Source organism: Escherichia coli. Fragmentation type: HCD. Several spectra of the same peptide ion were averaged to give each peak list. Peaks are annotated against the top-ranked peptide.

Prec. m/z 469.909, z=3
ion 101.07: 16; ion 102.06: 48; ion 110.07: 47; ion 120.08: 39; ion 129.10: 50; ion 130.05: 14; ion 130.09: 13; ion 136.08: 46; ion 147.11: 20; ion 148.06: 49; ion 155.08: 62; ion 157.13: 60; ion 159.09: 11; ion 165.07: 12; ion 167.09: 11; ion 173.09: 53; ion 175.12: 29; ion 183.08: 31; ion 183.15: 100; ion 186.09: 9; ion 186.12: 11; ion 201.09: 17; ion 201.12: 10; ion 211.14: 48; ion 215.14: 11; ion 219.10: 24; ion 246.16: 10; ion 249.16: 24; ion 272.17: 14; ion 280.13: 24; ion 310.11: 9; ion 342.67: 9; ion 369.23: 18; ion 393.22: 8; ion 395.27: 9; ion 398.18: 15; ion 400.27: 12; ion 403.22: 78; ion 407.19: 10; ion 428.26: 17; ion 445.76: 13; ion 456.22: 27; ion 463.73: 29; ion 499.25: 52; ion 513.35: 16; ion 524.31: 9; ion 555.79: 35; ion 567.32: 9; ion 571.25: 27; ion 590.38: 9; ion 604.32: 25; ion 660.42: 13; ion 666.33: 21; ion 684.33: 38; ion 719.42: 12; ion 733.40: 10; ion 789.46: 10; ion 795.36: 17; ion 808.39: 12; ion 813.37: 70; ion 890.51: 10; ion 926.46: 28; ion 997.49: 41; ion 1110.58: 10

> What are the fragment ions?
y1 +K = 147.11, y3 +H[+57.0215]D = 456.22, y4 +D = 571.25, y5 +L = 684.33, y5^2 = 342.67, y6 +E = 813.37, y6^2 = 407.19, y7 +I = 926.46, y7^2 = 463.73, y8 +A = 997.49, y8^2 = 499.25, y9 +L = 1110.58, y9^2 = 555.79, y10^2 +P = 604.32, y10^3 = 403.22, b2 +EA = 201.09, y1-H2O = 129.10, y1-NH3 = 130.09, y6-H2O = 795.36, y6-H2O^2 = 398.18, b2-H2O = 183.08, b3-H2O = 280.13, b4-H2O = 393.22, a1 = 102.06, a2 = 173.09, internal PL-CO = 183.15, internal PL = 211.14, internal DH[+57.0215] = 310.11, internal PLAI = 395.27, internal PLAIE = 524.31, imm. H = 110.07

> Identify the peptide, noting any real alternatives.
{"EAPLAIELDH[+57.0215]DK": "fairly high", "EAPLAIELDHD[+57.0215]K": "very low"}